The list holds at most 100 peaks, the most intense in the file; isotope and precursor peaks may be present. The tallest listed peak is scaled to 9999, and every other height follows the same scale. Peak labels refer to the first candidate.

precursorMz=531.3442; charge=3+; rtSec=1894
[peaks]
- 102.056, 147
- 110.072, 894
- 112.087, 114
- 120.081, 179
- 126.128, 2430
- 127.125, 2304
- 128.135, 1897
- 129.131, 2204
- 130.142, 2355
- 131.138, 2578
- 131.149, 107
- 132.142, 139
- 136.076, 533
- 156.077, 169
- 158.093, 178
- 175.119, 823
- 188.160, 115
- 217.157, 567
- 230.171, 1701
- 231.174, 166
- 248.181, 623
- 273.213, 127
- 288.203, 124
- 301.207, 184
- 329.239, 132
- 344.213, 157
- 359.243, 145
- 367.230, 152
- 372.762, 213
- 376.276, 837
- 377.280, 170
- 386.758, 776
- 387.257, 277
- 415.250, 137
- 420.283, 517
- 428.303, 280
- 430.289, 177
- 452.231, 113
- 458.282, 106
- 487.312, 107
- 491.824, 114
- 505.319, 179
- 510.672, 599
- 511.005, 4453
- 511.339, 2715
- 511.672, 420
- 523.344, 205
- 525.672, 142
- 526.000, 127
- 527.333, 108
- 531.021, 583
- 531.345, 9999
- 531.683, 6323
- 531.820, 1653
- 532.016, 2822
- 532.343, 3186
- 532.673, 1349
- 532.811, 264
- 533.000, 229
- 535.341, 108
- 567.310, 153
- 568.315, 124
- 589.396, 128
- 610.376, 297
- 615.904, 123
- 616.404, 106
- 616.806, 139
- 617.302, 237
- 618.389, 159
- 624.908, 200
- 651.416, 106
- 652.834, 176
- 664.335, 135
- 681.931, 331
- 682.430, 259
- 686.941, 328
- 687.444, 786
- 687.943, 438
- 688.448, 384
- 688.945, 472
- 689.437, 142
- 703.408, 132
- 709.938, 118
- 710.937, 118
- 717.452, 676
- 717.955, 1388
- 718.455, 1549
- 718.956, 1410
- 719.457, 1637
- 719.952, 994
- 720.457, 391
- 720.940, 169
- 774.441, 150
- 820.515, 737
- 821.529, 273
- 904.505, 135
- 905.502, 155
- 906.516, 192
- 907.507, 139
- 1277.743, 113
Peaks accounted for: 531.345 parent^3, 531.683 parent^3 iso1, 532.016 parent^3 iso2, 131.138 reporter ion, 126.128 reporter ion, 130.142 reporter ion, 127.125 reporter ion, 129.131 reporter ion, 128.135 reporter ion, 230.171 intact tag, 376.276 y1, 386.758 b3^2, 820.515 y5, 610.376 y3, 387.257 b3^2 iso1, 523.344 y2, 624.908 y7^2, 120.081 imm(F), 377.280 y1 iso1, 231.174 intact tag iso1, 344.213 b1, 525.672 parent-17^3, 132.142 reporter ion iso1, 415.250 b2, 615.904 y7-18^2, 491.824 b5^2, 535.341 b6^2, 131.149 reporter ion, 616.404 y7-18^2 iso1
Potential peptides:
- [TMT6plex]-NAK[TMT6plex]PLSFK[TMT6plex]	90%
Modifications: a TMT 6/10/11-plex tag on the N-terminus, a TMT 6/10/11-plex tag on K3 and a TMT 6/10/11-plex tag on K8 | Molecular formula: C66[13C]12H129N14[15N]3O17 | Calculated mass: 1591.0066 Da | Bonds covered: 6 of 7 | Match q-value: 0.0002 | Protein match: peptidylprolyl isomerase (Fkbp3, A0A8I6AGJ8) | Position in protein: 158-165 | Precursor neutral mass: 1591.011 Da | Residues whose order the peaks leave open: P4-L5

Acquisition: Taxonomy: Rattus norvegicus. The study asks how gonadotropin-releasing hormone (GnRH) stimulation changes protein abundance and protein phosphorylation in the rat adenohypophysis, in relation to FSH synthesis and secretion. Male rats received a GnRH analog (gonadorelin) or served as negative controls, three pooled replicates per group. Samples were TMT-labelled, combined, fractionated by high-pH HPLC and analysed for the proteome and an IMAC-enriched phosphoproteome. Enzyme used for proteolysis: trypsin. Spectra were acquired by HCD fragmentation; the instrument was Q Exactive HF.